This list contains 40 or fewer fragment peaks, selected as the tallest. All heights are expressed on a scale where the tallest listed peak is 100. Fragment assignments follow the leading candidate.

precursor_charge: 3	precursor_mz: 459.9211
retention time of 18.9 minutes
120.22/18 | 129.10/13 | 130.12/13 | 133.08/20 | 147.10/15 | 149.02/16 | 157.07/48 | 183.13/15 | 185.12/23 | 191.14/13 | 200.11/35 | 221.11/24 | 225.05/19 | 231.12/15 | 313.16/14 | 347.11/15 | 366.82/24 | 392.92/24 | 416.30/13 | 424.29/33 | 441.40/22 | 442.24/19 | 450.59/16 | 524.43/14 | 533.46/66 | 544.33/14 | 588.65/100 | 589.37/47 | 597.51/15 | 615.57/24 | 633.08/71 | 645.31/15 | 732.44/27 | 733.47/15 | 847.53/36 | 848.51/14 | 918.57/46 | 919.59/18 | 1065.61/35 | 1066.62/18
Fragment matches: 147.10: y1+; 416.30: y3+; 544.33: y4+; 645.31: y5+; 732.44: y6+; 366.82: y6++; 847.53: y7+; 424.29: y7++; 918.57: y8+; 1065.61: y9+; 533.46: y9++; 597.51: y10++; 633.08: y11++; 185.12: b2+; 313.16: b3+; 129.10: y1-H2O+; 130.12: y1-NH3+; 524.43: y9-H2O++; 157.07: a2+ or b3++; 120.22: imm(F); 848.51: y7+ isotope; 919.59: y8+ isotope; 1066.62: y9+ isotope
Putative peptide: IAQFADSTQLRK
Match confidence: 99%
Modified residues: none
Chemical formula: C60H100N18O19
Calculated monoisotopic mass: 1376.7412 Da
Matched intensity: 58%
Organism: Ruminiclostridium cellulolyticum
Precursor neutral mass: 1376.741 Da
Order not shown by the fragments: L10-R11

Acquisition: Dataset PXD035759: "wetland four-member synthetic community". Recorded for this sample: organism: Ruminiclostridium cellulolyticum + Desulfovibrio vulgaris + Methanospirillum hungatei + Methanosaeta concilii; strain: H10 + Hildenborough + JF-1 + GP6; material: cells (quad-culture cell pellet); medium: modified VM medium with 10 g/L cellulose. The protein sample was treated with trypsin for digestion. MS2 spectra: HCD, acquired on LTQ Orbitrap Elite. Fragments were measured at unit resolution, so match them within 0.5 m/z.